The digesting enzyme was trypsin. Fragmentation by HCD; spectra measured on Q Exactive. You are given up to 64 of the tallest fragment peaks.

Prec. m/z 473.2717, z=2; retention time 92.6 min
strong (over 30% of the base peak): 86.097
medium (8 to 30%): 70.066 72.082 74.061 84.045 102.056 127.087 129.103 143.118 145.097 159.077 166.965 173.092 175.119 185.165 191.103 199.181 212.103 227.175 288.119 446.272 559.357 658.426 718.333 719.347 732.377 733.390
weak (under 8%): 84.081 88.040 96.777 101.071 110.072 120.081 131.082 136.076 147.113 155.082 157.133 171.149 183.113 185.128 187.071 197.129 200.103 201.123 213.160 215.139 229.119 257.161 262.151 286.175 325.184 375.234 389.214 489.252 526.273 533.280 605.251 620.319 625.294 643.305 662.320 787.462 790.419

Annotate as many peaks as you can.
175.12: y1 +R; 262.15: y2 +S; 375.23: y3 +I; 446.27: y4 +A; 559.36: y5 +L; 658.43: y6 +V; 787.46: y7 +E; 159.08: b2 +TG; 288.12: b3 +E; 74.06: a1; 131.08: a2; 72.08: immonium V; 84.05: immonium E-H2O; 86.10: immonium L/I; 102.06: immonium E

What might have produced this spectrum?
TGEVLAISR (0.99)

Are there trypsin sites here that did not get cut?
None.

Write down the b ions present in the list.
b2 and b3.